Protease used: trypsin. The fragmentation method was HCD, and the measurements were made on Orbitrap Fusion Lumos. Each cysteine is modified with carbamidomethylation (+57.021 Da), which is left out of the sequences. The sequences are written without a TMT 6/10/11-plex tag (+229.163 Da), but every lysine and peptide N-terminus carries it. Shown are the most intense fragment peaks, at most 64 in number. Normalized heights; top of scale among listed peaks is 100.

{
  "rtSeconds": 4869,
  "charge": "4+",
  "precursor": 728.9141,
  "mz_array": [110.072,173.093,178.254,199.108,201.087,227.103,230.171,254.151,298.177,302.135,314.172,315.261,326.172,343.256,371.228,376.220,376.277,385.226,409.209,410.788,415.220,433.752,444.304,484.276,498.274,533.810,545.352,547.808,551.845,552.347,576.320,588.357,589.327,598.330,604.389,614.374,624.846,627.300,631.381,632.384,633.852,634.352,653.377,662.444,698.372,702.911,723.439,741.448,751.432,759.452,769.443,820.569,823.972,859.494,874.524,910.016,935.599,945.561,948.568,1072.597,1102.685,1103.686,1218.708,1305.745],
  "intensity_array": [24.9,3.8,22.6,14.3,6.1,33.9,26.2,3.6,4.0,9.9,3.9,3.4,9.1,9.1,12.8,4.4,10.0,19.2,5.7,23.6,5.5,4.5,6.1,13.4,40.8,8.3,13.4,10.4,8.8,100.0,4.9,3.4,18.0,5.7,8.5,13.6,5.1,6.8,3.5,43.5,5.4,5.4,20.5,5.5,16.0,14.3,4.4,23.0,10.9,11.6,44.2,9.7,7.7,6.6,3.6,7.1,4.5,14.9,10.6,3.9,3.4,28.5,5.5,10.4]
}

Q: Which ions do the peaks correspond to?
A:
| m/z | ion |
|---|---|
| 110.072 | imm(H) |
| 173.093 | internal TA |
| 199.108 | internal PQ(+0.98)-CO |
| 201.087 | internal AE |
| 227.103 | internal PQ(+0.98) |
| 230.171 | cleaved tag |
| 302.135 | internal TAE |
| 314.172 | internal AEL |
| 315.261 | a1 |
| 326.172 | internal PQ(+0.98)V |
| 343.256 | b1 |
| 376.220 | b5-H2O 2+ |
| 376.277 | y1 |
| 385.226 | b5 2+ |
| 410.788 | y3 2+ |
| 415.220 | internal TAEL |
| 433.752 | b6 2+ |
| 444.304 | b2 |
| 498.274 | b7 2+ |
| 545.352 | b3 |
| 547.808 | b8 2+ |
| 552.347 | y6 2+ |
| 589.327 | b9-H2O 2+ |
| 598.330 | b9 2+ |
| 604.389 | a4 |
| 614.374 | b4-H2O |
| 624.846 | b10-H2O 2+ |
| 627.300 | internal PQ(+0.98)VTAE |
| 632.384 | b4 |
| 633.852 | b10 2+ |
| 634.352 | b10 2+ isotope |
| 653.377 | y8 2+ |
| 698.372 | b11 2+ |
| 702.911 | y9 2+ |
| 741.448 | a5 |
| 751.432 | b5-H2O |
| 759.452 | y10 2+ |
| 769.443 | b5 |
| 820.569 | y3 |
| 823.972 | y11 2+ |
| 859.494 | y12 2+ |
| 910.016 | y13 2+ |
| 935.599 | y4 |
| 1072.597 | y16 2+ |
| 1103.686 | y6 |
| 1218.708 | y7 |
| 1305.745 | y8 |

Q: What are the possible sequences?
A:
* LTTSHPQ(+0.98)VTAELVSDPADSKK (almost certain)

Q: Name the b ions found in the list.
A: b1, b2, b3, b4, b5, b6, b7, b8, b9, b10 and b11.

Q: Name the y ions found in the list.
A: y1, y3, y4, y6, y7, y8, y9, y10, y11, y12, y13 and y16.